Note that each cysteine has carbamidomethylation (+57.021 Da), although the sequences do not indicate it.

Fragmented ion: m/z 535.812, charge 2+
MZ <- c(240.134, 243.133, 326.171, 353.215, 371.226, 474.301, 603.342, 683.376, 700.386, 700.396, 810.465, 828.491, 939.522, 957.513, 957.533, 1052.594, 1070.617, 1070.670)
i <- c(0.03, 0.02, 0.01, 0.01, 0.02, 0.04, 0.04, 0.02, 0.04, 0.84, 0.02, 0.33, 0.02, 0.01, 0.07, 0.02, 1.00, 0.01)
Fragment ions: y_4 (474.301), y_5 +E (603.342), y_6 +P (700.396), y_7 +K (828.491), y_8 +E (957.533), b_2 +LE (243.133), b_3 +K (371.226), y_6-NH3 (683.376), y_8-H2O (939.522), b_3-H2O (353.215), precursor (1070.617), internal PEV (326.171)
First choice: LEKPEVISR 0.99
PTMs: none
Elemental formula: C47H83N13O15
Calculated mass: 1069.6132 Da
Explained intensity: 95%
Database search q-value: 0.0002
Measured neutral mass: 1069.609 Da
Specificity: one end was not made by the enzyme

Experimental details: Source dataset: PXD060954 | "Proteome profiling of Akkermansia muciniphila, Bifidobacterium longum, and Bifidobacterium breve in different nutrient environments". Species sampled: Akkermansia muciniphila ATCC BAA-835. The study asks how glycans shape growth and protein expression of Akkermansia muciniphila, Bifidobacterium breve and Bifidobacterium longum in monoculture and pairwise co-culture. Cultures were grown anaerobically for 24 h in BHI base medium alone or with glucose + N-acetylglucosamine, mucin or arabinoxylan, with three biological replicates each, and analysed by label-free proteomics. Sample conditions: strain: ATCC BAA-835; treatment: monoculture; medium: BHI base medium; material: cell pellet; time: 24 h. The digesting enzyme was trypsin. Acquisition instrument: timsTOF Pro.